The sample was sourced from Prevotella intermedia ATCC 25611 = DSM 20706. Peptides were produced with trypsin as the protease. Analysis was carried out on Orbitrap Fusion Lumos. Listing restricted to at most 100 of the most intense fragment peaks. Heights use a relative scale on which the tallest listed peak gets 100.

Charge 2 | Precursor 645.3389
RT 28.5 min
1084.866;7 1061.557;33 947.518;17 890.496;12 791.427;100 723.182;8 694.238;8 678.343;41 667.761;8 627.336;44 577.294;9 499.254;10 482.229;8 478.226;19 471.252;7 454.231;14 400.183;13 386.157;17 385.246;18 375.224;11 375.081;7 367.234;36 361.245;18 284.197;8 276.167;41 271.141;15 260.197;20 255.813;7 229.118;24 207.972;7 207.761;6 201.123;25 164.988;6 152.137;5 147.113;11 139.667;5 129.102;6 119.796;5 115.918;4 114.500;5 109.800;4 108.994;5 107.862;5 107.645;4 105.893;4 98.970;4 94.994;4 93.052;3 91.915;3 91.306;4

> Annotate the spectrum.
[(276.167, "y2"), (478.226, "y4"), (577.294, "y5"), (678.343, "y6"), (791.427, "y7"), (890.496, "y8"), (947.518, "y9"), (1061.557, "y10"), (229.118, "b2"), (400.183, "b4"), (499.254, "b5"), (482.229, "b5-NH3"), (201.123, "a2"), (271.141, "int NGV")]

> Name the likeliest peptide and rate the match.
1. VENGVLTVSDTR (near certain)

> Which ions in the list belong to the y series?
y2, y4, y5, y6, y7, y8, y9 and y10.

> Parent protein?
Putative auto-transporter adhesin head GIN domain-containing protein (CTM58_07635, A0A2M8TVH1), residues 82 to 93 (other genes whose proteins hold it: 8).

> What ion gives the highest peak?
The ion y7 gives the peak at m/z 791.427; it corresponds to the last 7 residues (LTVSDTR), charge 1+.

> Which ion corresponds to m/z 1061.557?
m/z 1061.557: y10, the last 10 residues (NGVLTVSDTR), charge 1+.